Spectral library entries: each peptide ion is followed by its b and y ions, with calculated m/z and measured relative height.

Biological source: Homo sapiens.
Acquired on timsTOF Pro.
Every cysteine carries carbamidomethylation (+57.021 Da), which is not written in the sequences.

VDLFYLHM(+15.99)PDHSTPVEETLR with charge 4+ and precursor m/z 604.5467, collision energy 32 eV
389.25, int 100 "y3"
518.29, int 50 "y4"
642.31, int 49 "y11(2+)"
647.34, int 36 "y5"
690.84, int 38 "y12(2+)"
746.40, int 26 "y6"
764.36, int 34 "y13(2+)"
832.89, int 25 "y14(2+)"
843.46, int 24 "y7"
884.92, int 39 "b15(2+)"
889.43, int 28 "y15(2+)"
944.50, int 26 "y8"
1031.54, int 20 "y9"
1035.50, int 41 "b8"
1283.62, int 53 "y11"

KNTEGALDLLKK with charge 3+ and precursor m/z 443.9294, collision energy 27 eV
243.15, int 50 "b2"
388.29, int 100 "y3"
501.38, int 61 "y4"
601.29, int 87 "b6"
601.34, int 70 "y11(2+)"
616.40, int 54 "y5"
729.49, int 30 "y6"
829.41, int 37 "b8"
857.55, int 48 "y8"

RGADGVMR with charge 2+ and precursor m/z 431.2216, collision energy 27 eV
306.16, int 43 "y2"
400.19, int 65 "b4"
457.22, int 100 "b5"
462.25, int 35 "y4"
556.28, int 33 "b6"
648.31, int 44 "y6"
687.32, int 58 "b7"
705.33, int 42 "y7"

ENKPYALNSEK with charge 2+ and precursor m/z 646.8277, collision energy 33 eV
477.23, int 61 "y4"
590.31, int 100 "y5"
661.35, int 42 "y6"
824.41, int 58 "y7"
921.47, int 56 "y8"
930.47, int 71 "b8"
1049.56, int 39 "y9"
1163.61, int 41 "y10"

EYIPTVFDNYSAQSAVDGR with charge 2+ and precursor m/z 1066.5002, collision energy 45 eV
293.11, int 43 "b2"
347.17, int 67 "y3"
406.20, int 59 "b3"
446.24, int 43 "y4"
503.25, int 24 "b4"
517.27, int 90 "y5"
604.30, int 92 "b5"
604.30, int 46 "y6"
703.37, int 72 "b6"
732.36, int 100 "y7"
803.40, int 49 "y8"
850.43, int 22 "b7"
890.43, int 48 "y9"
1053.50, int 35 "y10"
1167.54, int 43 "y11"
1282.57, int 53 "y12"
1429.63, int 21 "y13"
1528.70, int 20 "b13"
1528.70, int 19 "y14"
1686.76, int 21 "b15"

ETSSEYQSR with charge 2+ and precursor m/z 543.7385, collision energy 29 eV
390.21, int 100 "y3"
553.27, int 81 "y4"
682.32, int 42 "y5"
769.35, int 79 "y6"
856.38, int 36 "y7"
957.43, int 33 "y8"

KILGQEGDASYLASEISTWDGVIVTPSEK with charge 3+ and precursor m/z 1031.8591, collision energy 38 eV
460.24, int 23 "y4"
561.29, int 28 "y5"
615.82, int 32 "y11(2+)"
638.33, int 34 "b12(2+)"
660.36, int 38 "y6"
669.39, int 14 "b6"
673.85, int 100 "b13(2+)"
709.86, int 47 "y13(2+)"
773.44, int 30 "y7"
781.89, int 44 "b15(2+)"
830.93, int 46 "y15(2+)"
838.43, int 39 "b16(2+)"
881.95, int 28 "b17(2+)"
929.53, int 21 "y9"
932.47, int 42 "b18(2+)"
966.50, int 73 "y18(2+)"
1044.56, int 23 "y10"
1111.53, int 28 "b21(2+)"
1161.07, int 24 "b22(2+)"
1162.57, int 42 "b11"
1217.61, int 41 "b23(2+)"
1230.64, int 55 "y11"
1267.14, int 3 "b24(2+)"
1331.68, int 19 "y12"
1366.19, int 21 "b26(2+)"
1418.72, int 48 "y13"
1433.73, int 39 "b14"
1675.85, int 29 "b16"

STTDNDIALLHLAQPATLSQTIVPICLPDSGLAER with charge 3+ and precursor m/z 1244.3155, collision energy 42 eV
664.34, int 72 "y12(2+)"
818.35, int 32 "b8"
844.42, int 67 "y8"
881.95, int 100 "b17(2+)"
957.50, int 76 "y9"
1117.53, int 68 "y10"
1119.59, int 53 "y21(2+)"
1202.64, int 99 "b23(2+)"
1251.17, int 92 "b24(2+)"
1327.67, int 50 "y12"
1426.74, int 64 "y13"

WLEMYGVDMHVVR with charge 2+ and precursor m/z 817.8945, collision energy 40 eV
300.17, int 99 "b2"
429.21, int 77 "b3"
510.31, int 18 "y4"
560.25, int 76 "b4"
641.36, int 45 "y5"
723.32, int 53 "b5"
756.38, int 77 "y6"
780.34, int 27 "b6"
855.45, int 22 "y7"
912.47, int 50 "y8"
994.43, int 22 "b8"
1075.54, int 57 "y9"
1206.58, int 100 "y10"
1262.53, int 29 "b10"
1335.62, int 15 "y11"

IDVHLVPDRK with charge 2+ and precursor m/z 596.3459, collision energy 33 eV
465.25, int 100 "b4"
515.29, int 51 "y4"
578.33, int 90 "b5"
614.36, int 77 "y5"
677.40, int 41 "b6"
727.45, int 62 "y6"
1045.58, int 17 "b9"
1078.60, int 56 "y9"

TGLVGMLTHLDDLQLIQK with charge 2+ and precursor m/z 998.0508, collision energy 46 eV
272.16, int 80 "b3"
371.23, int 81 "b4"
428.25, int 41 "b5"
559.29, int 8 "b6"
672.37, int 54 "b7"
742.48, int 50 "y6"
773.42, int 46 "b8"
857.51, int 51 "y7"
910.48, int 54 "b9"
1085.62, int 60 "y9"
1222.68, int 50 "y10"
1323.73, int 100 "y11"
1366.70, int 40 "b13"